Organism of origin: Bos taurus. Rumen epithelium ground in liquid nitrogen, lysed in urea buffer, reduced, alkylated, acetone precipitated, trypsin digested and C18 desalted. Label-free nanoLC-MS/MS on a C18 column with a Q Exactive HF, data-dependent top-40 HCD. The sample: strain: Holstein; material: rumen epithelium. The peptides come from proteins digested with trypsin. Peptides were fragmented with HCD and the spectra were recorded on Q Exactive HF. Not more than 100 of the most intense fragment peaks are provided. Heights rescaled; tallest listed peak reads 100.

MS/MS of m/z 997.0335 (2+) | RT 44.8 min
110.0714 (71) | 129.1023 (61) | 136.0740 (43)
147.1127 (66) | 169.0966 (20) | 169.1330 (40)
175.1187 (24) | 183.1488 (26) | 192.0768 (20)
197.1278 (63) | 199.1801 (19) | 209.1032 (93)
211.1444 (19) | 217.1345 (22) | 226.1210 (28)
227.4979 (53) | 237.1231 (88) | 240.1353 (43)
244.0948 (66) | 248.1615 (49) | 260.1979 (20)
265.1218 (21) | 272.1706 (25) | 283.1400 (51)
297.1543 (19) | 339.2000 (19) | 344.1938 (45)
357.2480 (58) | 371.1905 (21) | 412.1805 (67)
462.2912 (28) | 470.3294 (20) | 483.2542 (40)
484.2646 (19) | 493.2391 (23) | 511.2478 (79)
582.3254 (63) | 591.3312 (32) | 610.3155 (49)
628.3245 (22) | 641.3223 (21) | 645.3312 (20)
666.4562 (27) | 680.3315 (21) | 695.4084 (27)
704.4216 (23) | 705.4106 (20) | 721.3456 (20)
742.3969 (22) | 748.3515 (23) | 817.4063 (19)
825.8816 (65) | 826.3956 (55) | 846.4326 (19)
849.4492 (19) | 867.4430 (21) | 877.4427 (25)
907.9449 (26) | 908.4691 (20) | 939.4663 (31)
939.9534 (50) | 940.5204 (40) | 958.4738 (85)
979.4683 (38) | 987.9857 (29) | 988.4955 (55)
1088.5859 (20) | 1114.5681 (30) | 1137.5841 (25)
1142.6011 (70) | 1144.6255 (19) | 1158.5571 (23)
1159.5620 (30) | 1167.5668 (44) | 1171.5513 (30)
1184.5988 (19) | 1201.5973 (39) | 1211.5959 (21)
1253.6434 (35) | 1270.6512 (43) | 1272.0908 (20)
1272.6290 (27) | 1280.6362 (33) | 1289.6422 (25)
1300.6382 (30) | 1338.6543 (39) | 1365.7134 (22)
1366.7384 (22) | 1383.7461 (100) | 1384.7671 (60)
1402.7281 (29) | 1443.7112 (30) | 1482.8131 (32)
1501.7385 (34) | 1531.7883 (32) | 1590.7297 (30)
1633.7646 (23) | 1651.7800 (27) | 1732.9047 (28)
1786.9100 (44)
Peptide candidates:
#1 (-17.03)-QKGDVVLQSDHVIETLTK	near certain
Modified residues: cyclisation to pyroglutamate on the N-terminus
Formula: C87H145N23O30
Theoretical neutral mass: 1992.0528 Da
Share of listed intensity explained: 33%
Bonds covered: 12 of 17
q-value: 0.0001
Measured neutral mass: 1992.052 Da
Residues whose order the peaks leave open: Q1-K2, S9-V12, T15-L16
Identified fragments:
ion	m/z
y12	1383.7461
b5	511.2478
imm H	110.0714
y10	1142.6011
b4	412.1805
y1	147.1127
a6	582.3254
y1-H2O	129.1023
y2	248.1615
b6	610.3155
b2	240.1353
y11	1270.6512
a5	483.2542
y11-NH3	1253.6434
y5	591.3312
y13	1482.8131
b14	1531.7883
b13	1402.7281
y4	462.2912
b12-NH3	1272.6290
b12	1289.6422
y6	704.4216
b5-H2O	493.2391
y12-H2O	1365.7134
y12-NH3	1366.7384
GDVV internal	371.1905
b12++	645.3312
b3	297.1543